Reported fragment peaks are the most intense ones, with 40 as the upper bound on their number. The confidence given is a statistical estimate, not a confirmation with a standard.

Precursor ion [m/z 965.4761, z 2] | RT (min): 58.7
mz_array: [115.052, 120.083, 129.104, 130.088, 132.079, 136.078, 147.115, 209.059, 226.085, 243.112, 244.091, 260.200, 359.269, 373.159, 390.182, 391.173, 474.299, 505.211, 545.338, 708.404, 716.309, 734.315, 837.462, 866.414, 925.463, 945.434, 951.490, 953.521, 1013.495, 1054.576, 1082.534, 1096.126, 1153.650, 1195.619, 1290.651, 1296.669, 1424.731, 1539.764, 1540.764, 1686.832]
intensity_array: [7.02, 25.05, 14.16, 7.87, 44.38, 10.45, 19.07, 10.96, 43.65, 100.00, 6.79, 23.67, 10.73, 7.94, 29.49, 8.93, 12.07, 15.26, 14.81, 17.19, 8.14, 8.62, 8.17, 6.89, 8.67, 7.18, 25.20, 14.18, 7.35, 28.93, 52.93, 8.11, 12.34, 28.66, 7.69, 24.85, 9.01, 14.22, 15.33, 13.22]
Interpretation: NQFDQTIMNEYADVLK as its M+1 isotope
Probability correct: 0.90
Other candidates: none close
Molecular formula: C84H129N21O29S | Intensity explained: 75% | Cleavages seen: 13 of 15 | Stretches of unproven order: N1-Q2, N9-E10
Marked peaks: 120.083: F immonium, 129.104: y1-H2O, 130.088: y1-NH3, 136.078: Y immonium, 147.115: y1, 226.085: b2-NH3, 243.112: b2, 260.200: y2, 359.269: y3, 373.159: b3-NH3, 390.182: b3, 474.299: y4, 505.211: b4, 545.338: y5, 708.404: y6, 716.309: b6-H2O, 734.315: b6, 951.490: y8, 1082.534: y9, 1195.619: y10, 1296.669: y11, 1424.731: y12, 1539.764: y13, 1540.764: y13 isotope, 1686.832: y14

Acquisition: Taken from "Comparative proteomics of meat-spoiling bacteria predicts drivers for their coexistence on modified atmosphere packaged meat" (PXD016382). Sample details: material: bacterial cells; medium: meat simulation medium; time: exponential growth phase. Proteolysis was carried out with trypsin. Instrument = Q Exactive HF-X; fragmentation = HCD.